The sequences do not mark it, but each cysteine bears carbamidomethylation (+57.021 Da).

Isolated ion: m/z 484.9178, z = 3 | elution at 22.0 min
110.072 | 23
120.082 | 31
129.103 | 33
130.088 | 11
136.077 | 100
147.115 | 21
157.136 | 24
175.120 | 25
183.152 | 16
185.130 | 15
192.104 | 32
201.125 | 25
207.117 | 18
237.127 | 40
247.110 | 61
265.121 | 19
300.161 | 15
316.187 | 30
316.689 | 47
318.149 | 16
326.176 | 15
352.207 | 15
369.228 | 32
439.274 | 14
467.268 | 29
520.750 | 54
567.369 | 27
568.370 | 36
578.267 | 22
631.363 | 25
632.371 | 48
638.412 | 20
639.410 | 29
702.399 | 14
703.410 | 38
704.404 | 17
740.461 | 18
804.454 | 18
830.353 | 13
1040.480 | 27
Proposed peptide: IADIPIDHPSCSK
Conf.: 99%
Modifications: only the fixed ones
Elemental formula: C62H101N17O21S
Calculated mass: 1451.7079 Da
Share of listed intensity explained: 22%
Bonds covered: 6 of 12
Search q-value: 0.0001
From protein: Smad nuclear-interacting protein 1 (SNIP1, Q8TAD8)
Position in protein: 289-301
Taxon: Homo sapiens
Measured neutral mass: 1451.732 Da
Residues whose order the peaks leave open: I1-A2, P5-I6, D7-H8, P9-S12
Assignments:
  110.07 H immonium
  129.10 y1-H2O
  130.09 y1-NH3
  147.12 y1
  157.14 a2
  185.13 b2
  300.16 b3
  326.18 int. DIP
  520.75 y9^2
  578.27 y5
  830.35 y7

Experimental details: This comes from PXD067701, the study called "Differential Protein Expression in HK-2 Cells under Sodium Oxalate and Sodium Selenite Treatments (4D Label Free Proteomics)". The analysed material came from Homo sapiens. The sample: strain: HK-2; material: cells. Proteolytic enzyme: trypsin. Precursors were fragmented using HCD; instrument: Q Exactive.